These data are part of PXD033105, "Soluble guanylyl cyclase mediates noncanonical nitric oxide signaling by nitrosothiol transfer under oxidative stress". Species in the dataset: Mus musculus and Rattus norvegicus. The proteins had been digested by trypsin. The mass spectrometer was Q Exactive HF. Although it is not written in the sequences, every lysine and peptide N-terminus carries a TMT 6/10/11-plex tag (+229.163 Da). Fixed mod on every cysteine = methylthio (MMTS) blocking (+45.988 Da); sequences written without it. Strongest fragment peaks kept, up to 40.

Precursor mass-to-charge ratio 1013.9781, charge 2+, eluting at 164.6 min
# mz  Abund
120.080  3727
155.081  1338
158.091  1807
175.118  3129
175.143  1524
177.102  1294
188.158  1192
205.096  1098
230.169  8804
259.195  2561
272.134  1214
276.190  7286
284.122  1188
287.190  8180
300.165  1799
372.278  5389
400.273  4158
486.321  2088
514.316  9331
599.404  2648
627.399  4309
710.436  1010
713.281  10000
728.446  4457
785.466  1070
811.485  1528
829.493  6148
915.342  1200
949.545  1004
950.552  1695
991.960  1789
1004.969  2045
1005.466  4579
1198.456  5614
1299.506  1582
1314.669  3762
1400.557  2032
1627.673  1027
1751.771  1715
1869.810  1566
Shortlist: {"GLNLTTPGESDGFCANR": "99%"}
Modified residues: only the fixed ones
Calculated mass: 2025.9451 Da
Explained intensity: 84%
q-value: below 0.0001
Neutral mass: 2025.942 Da
Annotated peaks: y(1) at 175.118; y(6) at 713.281; y(8) at 915.342; y(11) at 1198.456; y(12) at 1299.506; y(13) at 1400.557; y(15) at 1627.673; b(1) at 287.190; b(2) at 400.273; b(3) at 514.316; b(4) at 627.399; b(5) at 728.446; b(6) at 829.493; b(11) at 1314.669; y(1)-NH3 at 158.091; y(2)-NH3 at 272.134; b(5)-H2O at 710.436; b(6)-H2O at 811.485; a(1) at 259.195; a(2) at 372.278; a(3) at 486.321; a(4) at 599.404; parent-H2O++ at 1004.969; parent-NH3++ at 1005.466; int. PG at 155.081; int. GF-CO at 177.102; int. GF at 205.096; int. PGE at 284.122; imm. F at 120.080; cleaved tag at 230.169